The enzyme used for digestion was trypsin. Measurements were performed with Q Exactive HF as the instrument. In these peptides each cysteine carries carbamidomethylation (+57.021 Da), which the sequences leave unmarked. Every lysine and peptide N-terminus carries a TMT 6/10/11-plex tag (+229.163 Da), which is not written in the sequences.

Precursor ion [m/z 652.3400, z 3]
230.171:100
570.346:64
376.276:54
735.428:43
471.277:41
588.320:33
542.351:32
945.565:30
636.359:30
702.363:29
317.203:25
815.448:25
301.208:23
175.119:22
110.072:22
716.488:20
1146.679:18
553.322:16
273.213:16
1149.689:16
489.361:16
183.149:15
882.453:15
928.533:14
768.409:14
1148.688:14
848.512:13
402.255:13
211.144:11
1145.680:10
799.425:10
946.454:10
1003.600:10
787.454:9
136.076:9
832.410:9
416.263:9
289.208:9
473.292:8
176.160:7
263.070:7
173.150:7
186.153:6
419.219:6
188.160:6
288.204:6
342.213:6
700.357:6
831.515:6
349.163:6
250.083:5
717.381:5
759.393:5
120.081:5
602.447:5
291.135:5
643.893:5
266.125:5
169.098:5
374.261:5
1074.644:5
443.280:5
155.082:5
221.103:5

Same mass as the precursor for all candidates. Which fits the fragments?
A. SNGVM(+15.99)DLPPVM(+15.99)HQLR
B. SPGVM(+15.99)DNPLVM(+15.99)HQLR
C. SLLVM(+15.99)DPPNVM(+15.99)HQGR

Option B, SPGVM(+15.99)DNPLVM(+15.99)HQLR.

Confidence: high
Fragment annotation: immonium H = 110.07 | y1 = 175.12 | intact tag = 230.17 | y2 = 288.20 | a1 = 289.21 | b1 = 317.20 | y3 = 416.26 | a3 = 443.28 | b3 = 471.28 | a4 = 542.35 | y4 = 553.32 | b4 = 570.35 | y5-CH4SO = 636.36 | y5 = 700.36 | b5 = 717.38 | y6-CH4SO = 735.43 | b6-CH4SO = 768.41 | y6 = 799.43 | b6 = 832.41 | y7-CH4SO = 848.51 | b7-CH4SO = 882.45 | y8-CH4SO = 945.57 | b7 = 946.45